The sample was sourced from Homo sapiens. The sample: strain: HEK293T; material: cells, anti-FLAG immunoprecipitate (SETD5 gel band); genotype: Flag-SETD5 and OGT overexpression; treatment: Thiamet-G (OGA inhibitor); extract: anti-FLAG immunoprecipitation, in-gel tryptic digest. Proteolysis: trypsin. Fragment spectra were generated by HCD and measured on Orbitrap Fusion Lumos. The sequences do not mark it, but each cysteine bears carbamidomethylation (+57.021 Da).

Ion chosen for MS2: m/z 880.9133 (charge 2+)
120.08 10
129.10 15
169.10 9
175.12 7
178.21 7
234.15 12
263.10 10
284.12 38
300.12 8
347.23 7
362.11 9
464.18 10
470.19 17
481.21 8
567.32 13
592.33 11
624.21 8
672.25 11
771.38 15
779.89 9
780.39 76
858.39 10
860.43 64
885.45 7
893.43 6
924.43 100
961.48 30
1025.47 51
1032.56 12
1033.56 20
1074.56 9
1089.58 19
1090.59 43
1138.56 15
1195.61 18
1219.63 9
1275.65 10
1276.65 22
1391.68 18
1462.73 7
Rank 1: SDPADGEGPETLSSALSK
Posterior probability: 0.90
Mods: none
Molecular formula: C72H117N19O32
Error: +0.5 ppm
Backbone bonds with an ion: 8 of 17
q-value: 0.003
Taxon: Homo sapiens
Residues whose order the peaks leave open: S1-D2, A4-D5, G6-E7, P9-L12, S13-A15, S17-K18
Labelled peaks: 129.10 = y1-H2O+, 234.15 = y2+, 300.12 = b3+, 347.23 = y3+, 592.33 = y6+, 672.25 = b7+, 771.38 = y16-NH3++, 779.89 = y16++, 1032.56 = y10+, 1089.58 = y11+, 1275.65 = y13+